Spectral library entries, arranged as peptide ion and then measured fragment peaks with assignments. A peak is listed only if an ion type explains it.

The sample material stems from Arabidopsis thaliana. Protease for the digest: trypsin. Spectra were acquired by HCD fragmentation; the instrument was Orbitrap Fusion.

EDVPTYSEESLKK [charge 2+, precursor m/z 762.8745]
129.102 : 12% y1-H2O,
147.112 : 8% y1,
217.082 : 10% a2,
227.066 : 29% b2-H2O,
245.076 : 100% b2,
275.208 : 7% y2,
344.147 : 7% b3,
475.321 : 8% y4,
591.305 : 34% y10^2,
604.367 : 4% y5,
820.437 : 21% y7,
983.500 : 16% y8,
1084.548 : 11% y9,
1164.586 : 11% y10-NH3,
1181.601 : 34% y10
How sure: very strong, 99%

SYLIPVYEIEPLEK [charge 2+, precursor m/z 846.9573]
129.102 : 3% y1-H2O,
136.075 : 16% imm. Y,
147.113 : 3% y1,
169.133 : 12% int(PV-CO),
183.148 : 3% int(IP-CO),
197.128 : 10% int(PV),
211.144 : 5% int(IP),
223.107 : 38% a2,
243.133 : 4% int(EI),
251.102 : 100% b2,
276.155 : 3% y2,
293.114 : 5% int(YE),
340.188 : 5% int(IEP),
360.192 : 6% int(PVY),
364.186 : 74% b3,
406.197 : 4% int(YEI),
486.291 : 49% y4,
489.234 : 17% int(PVYE),
535.237 : 5% int(YEIE),
597.325 : 7% y5-H2O,
602.315 : 8% int(PVYEI),
608.823 : 8% y10^2,
615.334 : 10% y5,
665.370 : 3% y11^2,
728.415 : 7% y6,
731.359 : 17% int(PVYEIE),
857.456 : 10% y7,
1020.520 : 22% y8,
1119.598 : 7% y9,
1120.601 : 8% y9 isotope,
1198.640 : 3% y10-H2O,
1216.641 : 86% y10,
1329.721 : 5% y11
How sure: very strong, 99%

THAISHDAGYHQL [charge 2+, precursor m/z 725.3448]
110.071 : 42% imm. H,
209.103 : 8% int(HA),
211.119 : 8% a2,
221.103 : 8% b2-H2O,
239.113 : 100% b2,
242.149 : 22% y2-H2O,
243.133 : 13% y2-NH3,
260.160 : 9% y2,
266.125 : 13% int(HQ),
292.140 : 6% b3-H2O,
310.150 : 84% b3,
395.242 : 5% a4,
397.220 : 25% y3,
423.235 : 15% b4,
429.189 : 6% int(YHQ),
492.249 : 6% b5-H2O,
510.270 : 8% b5,
595.771 : 17% b11^2,
617.308 : 6% y5,
659.801 : 19% b12^2,
671.316 : 7% y6-NH3,
674.821 : 10% y12^2,
688.343 : 15% y6,
716.843 : 8% parent-NH3^2,
744.337 : 8% b7-H2O,
762.348 : 13% b7,
803.368 : 13% y7,
815.369 : 14% b8-H2O,
890.409 : 11% b9,
940.425 : 19% y8,
1009.447 : 11% y9-H2O,
1025.480 : 14% a10,
1027.459 : 36% y9,
1053.470 : 37% b10,
1140.541 : 20% y10,
1190.531 : 11% b11,
1194.537 : 7% y11-NH3,
1211.584 : 38% y11
How sure: very strong, 99%